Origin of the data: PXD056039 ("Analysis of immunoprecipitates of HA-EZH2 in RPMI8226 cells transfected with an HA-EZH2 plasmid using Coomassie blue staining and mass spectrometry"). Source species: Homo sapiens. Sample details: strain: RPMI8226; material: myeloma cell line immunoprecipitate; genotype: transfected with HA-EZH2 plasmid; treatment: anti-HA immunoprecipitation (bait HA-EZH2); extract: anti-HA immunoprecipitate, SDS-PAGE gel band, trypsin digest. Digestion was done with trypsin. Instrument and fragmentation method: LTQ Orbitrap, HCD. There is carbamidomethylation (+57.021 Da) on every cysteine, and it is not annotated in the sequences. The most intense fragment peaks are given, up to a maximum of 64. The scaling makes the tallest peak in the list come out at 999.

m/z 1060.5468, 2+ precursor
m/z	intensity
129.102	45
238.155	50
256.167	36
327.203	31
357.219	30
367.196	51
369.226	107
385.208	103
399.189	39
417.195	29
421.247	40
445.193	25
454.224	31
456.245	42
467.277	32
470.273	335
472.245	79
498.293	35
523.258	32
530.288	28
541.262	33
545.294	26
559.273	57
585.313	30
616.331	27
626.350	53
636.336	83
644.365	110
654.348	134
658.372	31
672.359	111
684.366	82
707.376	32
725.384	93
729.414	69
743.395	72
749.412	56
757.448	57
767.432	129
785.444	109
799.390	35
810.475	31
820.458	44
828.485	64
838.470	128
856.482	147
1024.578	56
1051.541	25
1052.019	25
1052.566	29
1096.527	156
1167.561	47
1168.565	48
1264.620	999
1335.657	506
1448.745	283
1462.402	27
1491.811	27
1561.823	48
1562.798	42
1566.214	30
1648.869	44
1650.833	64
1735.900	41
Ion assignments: 369.226 [y3]; 470.273 [y4]; 684.366 [y6]; 799.390 [y7]; 1096.527 [y10]; 1167.561 [y11]; 1264.620 [y12]; 1335.657 [y13]; 1448.745 [y14]; 1561.823 [y15]; 1648.869 [y16]; 1735.900 [y17]; 256.167 [b2]; 385.208 [b3]; 472.245 [b4]; 559.273 [b5]; 672.359 [b6]; 785.444 [b7]; 856.482 [b8]; 1024.578 [b10]; 1650.833 [b16]; 238.155 [b2-H2O]; 367.196 [b3-H2O]; 454.224 [b4-H2O]; 541.262 [b5-H2O]; 654.348 [b6-H2O]; 767.432 [b7-H2O]; 838.470 [b8-H2O]; 357.219 [a3]; 644.365 [a6]; 757.448 [a7]; 828.485 [a8]; 1051.541 [prec-H2O++]; 1052.019 [prec-NH3++]; 1168.565 [y11 13C]
Sequences that fit:
1) (fo)-VKESSIIAPAPAEDVDTPPR (probable)
Formula: C92H150N24O33 | Monoisotopic mass: 2119.0797 Da | Explained intensity: 79% | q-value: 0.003 | From protein: Histone-lysine N-methyltransferase EZH2 (EZH2, Q15910) | Residues: 471-490 | Precursor neutral mass: 2119.079 Da